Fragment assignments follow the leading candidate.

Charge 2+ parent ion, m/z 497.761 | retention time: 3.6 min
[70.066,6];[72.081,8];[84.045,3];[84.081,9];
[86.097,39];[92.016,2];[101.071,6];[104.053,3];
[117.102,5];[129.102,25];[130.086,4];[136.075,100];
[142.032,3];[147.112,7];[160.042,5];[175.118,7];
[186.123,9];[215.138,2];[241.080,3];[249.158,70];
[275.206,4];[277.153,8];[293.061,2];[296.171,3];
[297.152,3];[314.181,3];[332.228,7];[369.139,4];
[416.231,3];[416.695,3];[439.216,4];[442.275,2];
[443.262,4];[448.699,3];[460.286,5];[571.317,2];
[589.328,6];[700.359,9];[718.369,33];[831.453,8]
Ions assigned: 147.112: y1 +K; 275.206: y2 +K; 332.228: y3 +G; 460.286: y4 +Q; 589.328: y5 +E; 718.369: y6 +E; 831.453: y7 +I; 416.231: y7 2+; 277.153: b2 +YI; 129.102: y1-H2O; 130.086: y1-NH3; 442.275: y4-H2O; 443.262: y4-NH3; 571.317: y5-H2O; 700.359: y6-H2O; 249.158: a2; 186.123: internal GK; 314.181: internal QGK; 84.045: E-H2O immonium; 84.081: K-NH3 immonium; 86.097: L/I immonium; 101.071: Q immonium; 136.075: Y immonium
Top candidate: YIEEQGKK - confident
PTMs: none
Calculated mass: 993.5131 Da
Matched intensity: 85%
Source protein: K(+)-insensitive pyrophosphate-energized proton pump (hppA, A0A0K2GGC2)
Organism: Nitrospira moscoviensis
Neutral mass: 993.507 Da
Order not fixed by the main ion series: none

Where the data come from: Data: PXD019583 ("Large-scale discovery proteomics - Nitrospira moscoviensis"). The biological material was derived from Nitrospira moscoviensis. Recorded for this sample: run type: fraction series; strain: M-1; genome: NZ_CP011801.1; material: cells; medium: NOB mineral salts medium with nitrite; setting: membrane bioreactor, steady state; extract: soluble protein fraction, high pH reversed-phase fractionated; fraction: high pH fraction 1. The digest was prepared with trypsin. Analysis was carried out on Q Exactive.